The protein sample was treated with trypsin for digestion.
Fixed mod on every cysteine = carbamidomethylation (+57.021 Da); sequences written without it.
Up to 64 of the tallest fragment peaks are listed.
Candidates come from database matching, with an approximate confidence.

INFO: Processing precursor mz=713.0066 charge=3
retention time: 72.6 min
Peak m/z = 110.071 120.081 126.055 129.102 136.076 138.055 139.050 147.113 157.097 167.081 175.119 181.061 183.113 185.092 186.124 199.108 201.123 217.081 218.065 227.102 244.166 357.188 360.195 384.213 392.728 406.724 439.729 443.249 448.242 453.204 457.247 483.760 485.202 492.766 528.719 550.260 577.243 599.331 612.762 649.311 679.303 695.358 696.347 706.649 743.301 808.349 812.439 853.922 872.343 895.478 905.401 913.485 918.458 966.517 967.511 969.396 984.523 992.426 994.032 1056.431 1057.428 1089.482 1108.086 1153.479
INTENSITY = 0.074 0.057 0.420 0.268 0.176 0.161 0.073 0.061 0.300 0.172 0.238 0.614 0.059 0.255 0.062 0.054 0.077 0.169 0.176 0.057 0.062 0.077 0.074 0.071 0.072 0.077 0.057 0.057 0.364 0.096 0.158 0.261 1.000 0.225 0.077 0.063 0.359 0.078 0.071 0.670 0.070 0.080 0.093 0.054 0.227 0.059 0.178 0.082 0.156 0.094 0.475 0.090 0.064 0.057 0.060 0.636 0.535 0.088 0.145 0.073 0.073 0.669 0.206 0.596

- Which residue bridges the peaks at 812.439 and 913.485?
  A residue mass of 101.048, that of threonine (T), matches the observed gap of 101.046.

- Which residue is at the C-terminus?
  R (arginine).

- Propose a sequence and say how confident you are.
  KGHYLNVTAPSPEEM[+15.9949]YER
Match probability: 99%

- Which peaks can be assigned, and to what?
  485.202 [y7++] | 1089.482 [y9-CH4SO+] | 969.396 [y7+] | 1153.479 [y9+] | 984.523 [b9+] | 905.401 [y7-CH4SO+] | 448.242 [b8-H2O++] | 577.243 [y9++] | 157.097 [internal PS-CO] | 483.760 [b9-H2O++] | 185.092 [internal PS] | 175.119 [y1+] | 743.301 [y5+] | 492.766 [b9++] | 812.439 [b7+] | 136.076 [imm Y] | 167.081 [internal PS-H2O] | 457.247 [b8++] | 872.343 [y6+] | 453.204 [y7-CH4SO++] | 895.478 [b8-H2O+] | 696.347 [b6-NH3+] | 913.485 [b8+] | 992.426 [y8-CH4SO+] | 695.358 [b6-H2O+] | 599.331 [b5+] | 201.123 [internal VT] | 406.724 [b7++] | 528.719 [y8++] | 357.188 [b6++] | 110.071 [imm H] | 1057.428 [y8+ M+1] | 1056.431 [y8+] | 612.762 [y10++] | 679.303 [y5-CH4SO+] | 550.260 [y4-CH4SO+] | 186.124 [b2+] | 808.349 [y6-CH4SO+] | 183.113 [internal VT-H2O] | 966.517 [b9-H2O+] | 227.102 [internal PE] | 199.108 [internal PE-CO]

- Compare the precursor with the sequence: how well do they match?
  With a calculated m/z of 713.0055, the error comes to +1.6 ppm.

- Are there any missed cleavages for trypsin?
  Missed cleavages: 1; C-terminal to K1.

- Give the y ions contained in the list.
  y1, y5, y6, y7, y8, y9 and y10.